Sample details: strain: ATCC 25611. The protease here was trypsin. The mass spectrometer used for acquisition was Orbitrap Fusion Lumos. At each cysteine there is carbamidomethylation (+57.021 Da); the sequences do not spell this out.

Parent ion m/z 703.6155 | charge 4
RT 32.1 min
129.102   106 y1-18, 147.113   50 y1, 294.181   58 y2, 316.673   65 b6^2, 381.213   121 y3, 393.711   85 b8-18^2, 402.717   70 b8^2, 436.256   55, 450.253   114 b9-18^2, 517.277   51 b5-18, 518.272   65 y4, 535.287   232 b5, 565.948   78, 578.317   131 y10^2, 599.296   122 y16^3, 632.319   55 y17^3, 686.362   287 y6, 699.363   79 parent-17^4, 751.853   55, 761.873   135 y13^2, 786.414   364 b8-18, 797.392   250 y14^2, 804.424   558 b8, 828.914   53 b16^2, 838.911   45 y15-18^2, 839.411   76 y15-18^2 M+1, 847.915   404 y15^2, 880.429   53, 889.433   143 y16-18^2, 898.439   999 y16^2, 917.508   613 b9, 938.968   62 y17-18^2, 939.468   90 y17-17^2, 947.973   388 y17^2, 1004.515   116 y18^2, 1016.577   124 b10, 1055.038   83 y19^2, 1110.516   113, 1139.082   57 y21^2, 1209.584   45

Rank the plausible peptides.
KGVSYPATLVTTADHDDRVVPAHSFK (almost certain, 99%)

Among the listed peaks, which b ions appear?
b5, b6, b8, b9, b10 and b16.